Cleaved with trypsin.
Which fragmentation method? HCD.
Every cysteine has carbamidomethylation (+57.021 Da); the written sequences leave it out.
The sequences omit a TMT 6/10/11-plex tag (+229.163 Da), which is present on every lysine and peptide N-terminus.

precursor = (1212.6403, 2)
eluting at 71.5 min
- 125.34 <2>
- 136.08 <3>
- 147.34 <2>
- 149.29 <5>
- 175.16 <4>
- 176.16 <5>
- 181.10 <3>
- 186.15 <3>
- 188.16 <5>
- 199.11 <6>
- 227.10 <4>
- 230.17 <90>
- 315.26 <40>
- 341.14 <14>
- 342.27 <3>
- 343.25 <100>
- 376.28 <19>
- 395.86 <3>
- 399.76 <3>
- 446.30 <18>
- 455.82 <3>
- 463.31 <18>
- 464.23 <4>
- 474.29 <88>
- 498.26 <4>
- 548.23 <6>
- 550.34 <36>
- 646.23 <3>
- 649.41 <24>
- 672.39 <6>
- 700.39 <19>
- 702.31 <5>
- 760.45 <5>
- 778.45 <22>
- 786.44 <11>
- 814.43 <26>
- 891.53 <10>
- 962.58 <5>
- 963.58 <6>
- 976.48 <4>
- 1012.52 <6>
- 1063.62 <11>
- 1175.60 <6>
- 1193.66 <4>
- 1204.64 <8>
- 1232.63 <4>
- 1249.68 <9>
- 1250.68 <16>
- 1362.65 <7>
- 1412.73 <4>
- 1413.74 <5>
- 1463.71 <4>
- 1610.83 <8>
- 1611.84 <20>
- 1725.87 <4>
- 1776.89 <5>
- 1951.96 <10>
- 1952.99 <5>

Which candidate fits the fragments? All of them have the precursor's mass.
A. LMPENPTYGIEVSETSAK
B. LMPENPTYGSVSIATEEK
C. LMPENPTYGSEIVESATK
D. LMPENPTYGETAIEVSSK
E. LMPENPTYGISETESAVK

D

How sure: 99%
Ion assignments: y1 +K at 376.28; y2 +S at 463.31; y3 +S at 550.34; y4 +V at 649.41; y5 +E at 778.45; y6 +I at 891.53; y7 +A at 962.58; y8 +T at 1063.62; y10 +GE at 1249.68; y11 +Y at 1412.73; y13 +PT at 1610.83; b1 +L at 343.25; b2 +M at 474.29; b4 +PE at 700.39; b5 +N at 814.43; b7 +PT at 1012.52; b8 +Y at 1175.60; y5-H2O at 760.45; a1 at 315.26; a2 at 446.30; a4 at 672.39; a5 at 786.44; int. PT-H2O at 181.10; int. PT at 199.11; int. PE at 227.10; int. PEN at 341.14; int. PTYGE at 548.23; int. PENPTY at 702.31; immonium Y at 136.08; whole tag at 230.17; y11 M+1 at 1413.74